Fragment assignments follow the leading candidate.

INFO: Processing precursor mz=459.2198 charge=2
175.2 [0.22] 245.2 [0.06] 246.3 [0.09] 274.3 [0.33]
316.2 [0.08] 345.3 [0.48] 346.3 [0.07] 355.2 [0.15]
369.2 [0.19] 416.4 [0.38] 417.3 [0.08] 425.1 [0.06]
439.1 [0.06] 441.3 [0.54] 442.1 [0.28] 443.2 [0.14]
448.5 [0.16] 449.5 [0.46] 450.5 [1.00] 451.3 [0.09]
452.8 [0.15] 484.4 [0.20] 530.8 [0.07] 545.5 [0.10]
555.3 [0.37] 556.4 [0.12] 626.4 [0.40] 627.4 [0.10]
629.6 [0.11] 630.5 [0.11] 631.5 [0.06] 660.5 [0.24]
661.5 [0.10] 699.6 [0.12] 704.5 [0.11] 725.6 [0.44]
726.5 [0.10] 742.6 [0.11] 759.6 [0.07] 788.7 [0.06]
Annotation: 175.2 y1 +R; 274.3 y2 +V; 345.3 y3 +A; 416.4 y4 +A; 545.5 y5 +E; 660.5 y6 +D; 355.2 b3-H2O; 555.3 b5-H2O; 626.4 b6-H2O; 450.5 prec-H2O++; 417.3 y4 isotope; 556.4 b5-H2O isotope; 627.4 b6-H2O isotope; 661.5 y6 isotope
Candidate: EQDEAAVR
Match confidence: almost certain
Could also be: n/a
PTMs: none
Formula: C36H60N12O16
Calculated mass: 916.4250 Da
Precursor mass error: +0.0 ppm
Explained intensity: 50%
Measured neutral mass: 916.425 Da

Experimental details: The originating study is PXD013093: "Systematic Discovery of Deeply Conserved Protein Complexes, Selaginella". This sample is of Selaginella moellendorffii origin. Protease: trypsin. Mass spectrometer used: Orbitrap Fusion Lumos. The fragment scans are low resolution (about ±0.5 m/z).